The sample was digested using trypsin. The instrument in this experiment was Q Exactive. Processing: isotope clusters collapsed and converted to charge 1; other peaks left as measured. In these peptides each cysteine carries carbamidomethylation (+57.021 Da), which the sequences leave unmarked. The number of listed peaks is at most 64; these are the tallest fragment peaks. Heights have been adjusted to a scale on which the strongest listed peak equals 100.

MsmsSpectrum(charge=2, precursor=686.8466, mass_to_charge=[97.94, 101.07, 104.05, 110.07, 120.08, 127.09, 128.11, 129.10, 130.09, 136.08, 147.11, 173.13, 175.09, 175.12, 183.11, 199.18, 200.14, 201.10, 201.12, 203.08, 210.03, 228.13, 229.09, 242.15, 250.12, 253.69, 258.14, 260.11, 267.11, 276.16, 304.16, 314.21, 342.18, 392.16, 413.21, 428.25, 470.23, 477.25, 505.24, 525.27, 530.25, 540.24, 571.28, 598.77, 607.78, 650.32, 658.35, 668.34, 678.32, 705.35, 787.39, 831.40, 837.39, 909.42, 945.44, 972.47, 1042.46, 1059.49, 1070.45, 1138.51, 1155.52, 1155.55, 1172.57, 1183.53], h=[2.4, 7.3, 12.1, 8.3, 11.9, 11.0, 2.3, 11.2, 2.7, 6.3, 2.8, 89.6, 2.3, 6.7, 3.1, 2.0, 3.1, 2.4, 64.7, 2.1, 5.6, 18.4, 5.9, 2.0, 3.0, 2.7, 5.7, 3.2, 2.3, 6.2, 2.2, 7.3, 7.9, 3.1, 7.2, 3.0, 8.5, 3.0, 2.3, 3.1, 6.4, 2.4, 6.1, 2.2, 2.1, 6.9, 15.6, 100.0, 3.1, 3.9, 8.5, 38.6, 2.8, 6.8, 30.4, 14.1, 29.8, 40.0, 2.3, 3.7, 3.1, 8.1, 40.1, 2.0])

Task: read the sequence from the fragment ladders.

Precursor record: m/z 686.8466 | charge 2+ | neutral mass 1371.679 Da.

The y series is read from the C-terminus and starts from water plus a proton (19.018):
y1 147.11: +128.09 = K
y2 276.16: +129.05 = E
y3 413.21: +137.05 = H
y4 470.23: +57.02 = G
y5 571.28: +101.05 = T
y6 668.34: +97.06 = P
y7 831.40: +163.06 = Y
y8 945.44: +114.04 = N
y9 1059.49: +114.05 = N
y10 1172.57: +113.08 = L/I
The last y ion falls 200.12 short of MH+, which corresponds to a gap, perhaps L/I + S, or T + V

In the b series, reading runs from the N-terminus and begins at a proton (1.007):
b2 201.12: +200.11 = a gap, perhaps L/I + S, or T + V
b3 314.21: +113.09 = L/I
b4 428.25: +114.04 = N
b6 705.35: +277.10 = a gap, perhaps N + Y

So far the sequence reads [gap 200.11]LNNYPTGHEK, with masses in place of the unread parts. Mass does not tell L from I, so L stands for either.

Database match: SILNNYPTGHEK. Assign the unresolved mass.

- SI: calculated 200.116, observed 200.11
The whole peptide comes to 1371.678 Da, against 1371.679 measured.

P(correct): 99%
Peaks accounted for: immonium H at 110.07; y1-H2O at 129.10; y1-NH3 at 130.09; immonium Y at 136.08; y1 at 147.11; a2 at 173.13; b2-H2O at 183.11; int. LN-CO at 200.14; b2 at 201.12; int. LN at 228.13; int. NN at 229.09; y2-H2O at 258.14; int. HE at 267.11; y2 at 276.16; b3 at 314.21; int. LNN at 342.18; int. NNY at 392.16; y3 at 413.21; b4 at 428.25; y4 at 470.23; int. LNNY at 505.24; b5-NH3 at 525.27; y9²⁺ at 530.25; y5 at 571.28; y6-H2O at 650.32; y6 at 668.34; b6 at 705.35; y7 at 831.40; y8 at 945.44; y9-NH3 at 1042.46; y9 at 1059.49; y10-NH3 at 1155.55; y10 at 1172.57